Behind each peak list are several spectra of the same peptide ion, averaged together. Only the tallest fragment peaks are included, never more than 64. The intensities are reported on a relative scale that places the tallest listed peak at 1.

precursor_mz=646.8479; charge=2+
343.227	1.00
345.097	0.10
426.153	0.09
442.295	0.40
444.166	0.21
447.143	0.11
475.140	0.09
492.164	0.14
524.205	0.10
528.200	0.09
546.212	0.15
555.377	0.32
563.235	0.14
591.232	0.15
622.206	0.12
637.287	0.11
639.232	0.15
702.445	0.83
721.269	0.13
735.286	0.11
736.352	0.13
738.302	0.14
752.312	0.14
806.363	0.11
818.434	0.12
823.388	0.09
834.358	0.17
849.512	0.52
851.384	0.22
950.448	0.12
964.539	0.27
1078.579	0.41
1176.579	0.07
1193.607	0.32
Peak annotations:
343.227 → y3 +PVK
442.295 → y4 +V
555.377 → y5 +L
702.445 → y6 +F
849.512 → y7 +F
964.539 → y8 +D
1078.579 → y9 +N
1193.607 → y10 +D
444.166 → b4
591.232 → b5 +F
738.302 → b6 +F
851.384 → b7 +L
950.448 → b8 +V
1176.579 → y10-NH3
426.153 → b4-H2O
721.269 → b6-NH3
834.358 → b7-NH3
563.235 → a5
823.388 → a7
345.097 → int. DND
492.164 → int. DNDF
524.205 → int. NDFF
Assignment: VDNDFFLVPVK
Estimated confidence: 99%
Mods: none | Matched intensity: 81% | Bonds covered: 8 of 10 | Order not shown by the fragments: P9-K11

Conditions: Organism of origin: Zea mays. Fragmentation: CID.